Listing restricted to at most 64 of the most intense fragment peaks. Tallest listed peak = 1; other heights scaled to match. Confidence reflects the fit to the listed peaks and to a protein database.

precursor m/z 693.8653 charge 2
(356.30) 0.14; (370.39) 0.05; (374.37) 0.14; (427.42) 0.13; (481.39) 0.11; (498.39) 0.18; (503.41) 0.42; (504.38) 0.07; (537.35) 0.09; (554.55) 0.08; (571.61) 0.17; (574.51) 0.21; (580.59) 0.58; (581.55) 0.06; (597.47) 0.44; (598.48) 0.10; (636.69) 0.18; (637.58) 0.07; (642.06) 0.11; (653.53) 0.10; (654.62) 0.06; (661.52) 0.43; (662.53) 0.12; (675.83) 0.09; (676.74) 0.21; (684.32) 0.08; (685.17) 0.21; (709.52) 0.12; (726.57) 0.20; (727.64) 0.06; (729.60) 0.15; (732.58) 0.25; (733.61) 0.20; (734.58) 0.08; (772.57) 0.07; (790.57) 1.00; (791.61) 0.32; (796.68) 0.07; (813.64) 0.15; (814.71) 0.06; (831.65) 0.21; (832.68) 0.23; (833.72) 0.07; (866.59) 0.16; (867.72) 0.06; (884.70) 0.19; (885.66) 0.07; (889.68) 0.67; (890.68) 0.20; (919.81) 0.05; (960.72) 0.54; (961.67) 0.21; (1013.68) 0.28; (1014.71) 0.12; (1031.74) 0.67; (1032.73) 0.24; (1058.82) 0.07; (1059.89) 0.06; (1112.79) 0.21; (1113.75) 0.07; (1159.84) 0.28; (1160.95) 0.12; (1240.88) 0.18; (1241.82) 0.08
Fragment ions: {"374.37": "y3+ +VQK", "503.41": "y4+ +E", "574.51": "y5+ +A", "661.52": "y6+ +S", "790.57": "y7+ +E", "889.68": "y8+ +V", "960.72": "y9+ +A", "1031.74": "y10+ +A", "1159.84": "y11+ +Q", "580.59": "y11++", "356.30": "b3+ +NLQ", "427.42": "b4+ +A", "498.39": "b5+ +A", "597.47": "b6+ +V", "726.57": "b7+ +E", "813.64": "b8+ +S", "884.70": "b9+ +A", "1013.68": "b10+ +E", "1112.79": "b11+ +V", "1240.88": "b12+ +Q", "772.57": "y7-H2O+", "481.39": "b5-NH3+", "709.52": "b7-NH3+", "796.68": "b8-NH3+", "866.59": "b9-H2O+", "685.17": "prec-H2O++", "504.38": "y4+ isotope", "598.48": "b6+ isotope", "662.53": "y6+ isotope", "727.64": "b7+ isotope", "791.61": "y7+ isotope", "814.71": "b8+ isotope", "885.66": "b9+ isotope", "890.68": "y8+ isotope", "961.67": "y9+ isotope", "1032.73": "y10+ isotope", "1113.75": "b11+ isotope", "1160.95": "y11+ isotope", "1241.82": "b12+ isotope"}
Proposed peptides:
  NLQAAVESAEVQK | 0.99
Precursor mass error: +0.7 ppm | Backbone bonds with an ion: 11 of 12 | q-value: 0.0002 | Protein's organism: Selaginella moellendorffii | Neutral mass: 1385.716 Da | Residues whose order the peaks leave open: N1-L2

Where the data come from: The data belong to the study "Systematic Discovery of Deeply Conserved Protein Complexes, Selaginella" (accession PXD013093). Material from Selaginella moellendorffii was analysed. Experimental condition: run type: fraction series; material: green tissue; extract: native protein extract, size exclusion chromatography; fraction: SEC fraction 03. Proteins were cut into peptides with trypsin. Spectra from Orbitrap Fusion Lumos. Fragment masses are of low resolution, good to about 0.5 m/z.